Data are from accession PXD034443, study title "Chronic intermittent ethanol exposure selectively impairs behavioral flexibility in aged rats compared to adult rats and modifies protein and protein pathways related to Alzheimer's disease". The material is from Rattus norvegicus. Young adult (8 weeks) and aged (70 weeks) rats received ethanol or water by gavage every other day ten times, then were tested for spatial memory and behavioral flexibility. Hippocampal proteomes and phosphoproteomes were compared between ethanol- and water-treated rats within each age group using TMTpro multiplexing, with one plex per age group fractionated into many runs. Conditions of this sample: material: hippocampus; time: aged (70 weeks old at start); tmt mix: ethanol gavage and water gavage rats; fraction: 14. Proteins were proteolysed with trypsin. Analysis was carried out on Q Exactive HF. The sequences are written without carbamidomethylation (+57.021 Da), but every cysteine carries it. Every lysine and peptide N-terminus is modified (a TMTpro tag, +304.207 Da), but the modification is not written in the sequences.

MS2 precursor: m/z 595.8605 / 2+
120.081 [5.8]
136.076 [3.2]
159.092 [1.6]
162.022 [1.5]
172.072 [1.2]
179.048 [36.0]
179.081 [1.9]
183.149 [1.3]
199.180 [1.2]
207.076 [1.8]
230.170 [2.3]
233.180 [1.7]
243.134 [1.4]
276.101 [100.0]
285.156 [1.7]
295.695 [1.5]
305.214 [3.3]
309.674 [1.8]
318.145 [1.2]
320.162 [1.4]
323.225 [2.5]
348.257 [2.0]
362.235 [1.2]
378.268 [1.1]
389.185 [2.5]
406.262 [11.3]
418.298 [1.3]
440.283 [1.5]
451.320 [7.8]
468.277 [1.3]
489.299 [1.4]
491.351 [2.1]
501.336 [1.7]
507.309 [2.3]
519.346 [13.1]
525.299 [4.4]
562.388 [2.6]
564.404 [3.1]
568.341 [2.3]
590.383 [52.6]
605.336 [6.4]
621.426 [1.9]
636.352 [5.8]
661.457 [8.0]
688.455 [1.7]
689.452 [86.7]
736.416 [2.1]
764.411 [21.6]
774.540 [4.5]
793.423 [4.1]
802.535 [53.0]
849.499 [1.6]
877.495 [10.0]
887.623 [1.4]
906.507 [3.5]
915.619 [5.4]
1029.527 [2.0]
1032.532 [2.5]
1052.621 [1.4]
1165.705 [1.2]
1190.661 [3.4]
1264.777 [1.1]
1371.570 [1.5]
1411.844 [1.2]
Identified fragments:
y1 179.048
y2 276.101
y3 389.185
b1 406.262
b2 519.346
b3 590.383
b4 689.452
b5 802.535
b6 915.619
b2-H2O 501.336
a1 378.268
a2 491.351
a3 562.388
a4 661.457
a5 774.540
a6 887.623
whole tag 305.214
Best match: TIAVLLPC (99%)
Calculated monoisotopic mass: 1189.7065 Da | Share of listed intensity explained: 74% | Backbone bonds with an ion: 7 of 7 | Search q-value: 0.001 | From protein: Ecm29 proteasome adaptor and scaffold (Ecpas, A0A8I6A123) | Protein's organism: Rattus norvegicus | Observed mass: 1189.706 Da | Termini: one end was not made by the enzyme | Order taken from the database: none